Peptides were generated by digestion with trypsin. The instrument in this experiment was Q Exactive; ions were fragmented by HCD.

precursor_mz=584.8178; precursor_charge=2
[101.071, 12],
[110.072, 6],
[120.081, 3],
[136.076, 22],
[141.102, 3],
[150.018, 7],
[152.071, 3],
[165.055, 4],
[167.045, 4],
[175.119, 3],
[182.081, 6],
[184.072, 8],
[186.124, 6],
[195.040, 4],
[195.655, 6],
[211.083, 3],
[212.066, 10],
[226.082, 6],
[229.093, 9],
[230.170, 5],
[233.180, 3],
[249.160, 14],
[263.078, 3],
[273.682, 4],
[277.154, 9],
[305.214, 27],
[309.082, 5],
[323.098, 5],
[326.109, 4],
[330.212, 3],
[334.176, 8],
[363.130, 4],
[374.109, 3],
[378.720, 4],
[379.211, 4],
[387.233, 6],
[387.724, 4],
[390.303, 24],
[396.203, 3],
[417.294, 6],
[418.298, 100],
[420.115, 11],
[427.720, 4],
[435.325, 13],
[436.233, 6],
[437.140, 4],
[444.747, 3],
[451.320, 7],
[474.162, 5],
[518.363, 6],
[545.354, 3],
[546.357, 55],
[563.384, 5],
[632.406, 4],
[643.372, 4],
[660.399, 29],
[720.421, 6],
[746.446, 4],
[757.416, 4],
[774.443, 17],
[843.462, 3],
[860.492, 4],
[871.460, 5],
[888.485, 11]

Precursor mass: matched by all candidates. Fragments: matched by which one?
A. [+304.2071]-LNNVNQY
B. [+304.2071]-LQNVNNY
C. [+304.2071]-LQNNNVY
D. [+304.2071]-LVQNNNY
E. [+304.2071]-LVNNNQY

It is C, [+304.2071]-LQNNNVY.

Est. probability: 0.99
Explained peaks:
mz,ion
101.071,imm. Q
136.076,imm. Y
182.081,y1
229.093,int NN
305.214,tag ion
390.303,a1
418.298,b1
518.363,a2
546.357,b2
632.406,a3
643.372,b3-NH3
660.399,b3
746.446,a4
757.416,b4-NH3
774.443,b4
860.492,a5
871.460,b5-NH3
888.485,b5